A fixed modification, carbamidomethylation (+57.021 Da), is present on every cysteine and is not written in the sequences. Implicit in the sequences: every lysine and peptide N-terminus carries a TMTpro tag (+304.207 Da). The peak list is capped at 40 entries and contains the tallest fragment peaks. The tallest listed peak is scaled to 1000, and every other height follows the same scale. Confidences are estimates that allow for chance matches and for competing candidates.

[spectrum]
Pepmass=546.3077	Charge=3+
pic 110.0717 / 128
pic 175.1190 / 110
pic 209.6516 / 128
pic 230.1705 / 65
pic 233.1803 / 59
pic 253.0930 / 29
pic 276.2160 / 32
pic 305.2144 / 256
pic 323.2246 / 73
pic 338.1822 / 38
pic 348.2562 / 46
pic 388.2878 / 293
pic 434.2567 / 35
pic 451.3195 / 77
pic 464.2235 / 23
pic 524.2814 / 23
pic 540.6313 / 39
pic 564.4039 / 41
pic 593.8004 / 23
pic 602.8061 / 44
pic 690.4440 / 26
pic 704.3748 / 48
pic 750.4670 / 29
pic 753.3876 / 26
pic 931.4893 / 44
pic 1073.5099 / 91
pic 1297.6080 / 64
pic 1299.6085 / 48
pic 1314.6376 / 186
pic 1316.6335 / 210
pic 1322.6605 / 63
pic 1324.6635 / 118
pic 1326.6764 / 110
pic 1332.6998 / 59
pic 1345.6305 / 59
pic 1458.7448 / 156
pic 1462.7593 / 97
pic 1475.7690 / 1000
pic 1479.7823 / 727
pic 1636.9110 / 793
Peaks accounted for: 1636.9110: precursor+, 305.2144: intact tag, 110.0717: H immonium, 1073.5099: b6+, 451.3195: y1+, 564.4039: y2+, 540.6313: precursor-NH3+++, 434.2567: b1+, 750.4670: y4+, 464.2235: b5-NH3++, 593.8004: b7++, 524.2814: y6++
First choice: ERHCGELK
Estimated confidence: probable, 90%
Mods: only the fixed ones | Formula: C57[13C]14H119N17[15N]4O20S | Monoisotopic mass: 1635.9012 Da | Explained intensity: 28% | Bonds covered: 5 of 7 | Neutral mass: 1635.901 Da

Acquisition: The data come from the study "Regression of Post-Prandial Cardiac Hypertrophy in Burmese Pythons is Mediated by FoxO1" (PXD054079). In terms of species, the sample is from Python bivittatus. The sample was digested using trypsin. Measurements were performed with Q Exactive HF-X as the instrument. Fragment m/z values are singly charged equivalents where a charge could be assigned, and as recorded otherwise.